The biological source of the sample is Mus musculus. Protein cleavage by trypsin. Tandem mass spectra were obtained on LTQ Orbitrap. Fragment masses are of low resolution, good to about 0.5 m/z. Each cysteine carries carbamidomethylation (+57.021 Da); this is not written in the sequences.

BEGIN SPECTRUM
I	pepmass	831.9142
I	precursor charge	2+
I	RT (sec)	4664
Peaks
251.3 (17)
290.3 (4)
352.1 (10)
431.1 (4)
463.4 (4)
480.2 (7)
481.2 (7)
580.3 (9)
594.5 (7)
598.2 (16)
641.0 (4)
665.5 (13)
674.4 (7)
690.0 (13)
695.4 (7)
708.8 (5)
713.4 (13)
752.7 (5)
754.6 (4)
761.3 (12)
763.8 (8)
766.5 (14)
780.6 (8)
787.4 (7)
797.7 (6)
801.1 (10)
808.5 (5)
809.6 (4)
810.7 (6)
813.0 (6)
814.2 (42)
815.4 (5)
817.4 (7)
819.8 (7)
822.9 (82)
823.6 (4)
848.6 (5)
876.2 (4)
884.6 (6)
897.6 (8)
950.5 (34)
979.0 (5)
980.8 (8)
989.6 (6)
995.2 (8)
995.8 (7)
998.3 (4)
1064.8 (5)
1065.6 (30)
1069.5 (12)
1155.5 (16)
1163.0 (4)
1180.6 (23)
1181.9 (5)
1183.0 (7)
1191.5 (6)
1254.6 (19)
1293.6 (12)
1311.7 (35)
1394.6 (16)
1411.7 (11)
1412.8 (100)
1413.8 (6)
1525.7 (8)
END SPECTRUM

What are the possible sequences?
{"HLTMDDLATALEGNR[+6.0201]": 0.99}

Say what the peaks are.
251.3 [b2], 352.1 [y3 or b3], 580.3 [b5-H2O], 594.5 [y5], 598.2 [b5], 665.5 [y6], 695.4 [b6-H2O], 713.4 [b6], 766.5 [y7], 808.5 [b7-H2O], 822.9 [p-H2O++], 897.6 [b8], 950.5 [y9], 998.3 [b9], 1065.6 [y10], 1069.5 [b10], 1180.6 [y11], 1293.6 [b12-H2O or y12-H2O], 1311.7 [y12], 1394.6 [y13-H2O], 1412.8 [y13], 1413.8 [y13 iso1], 1525.7 [y14]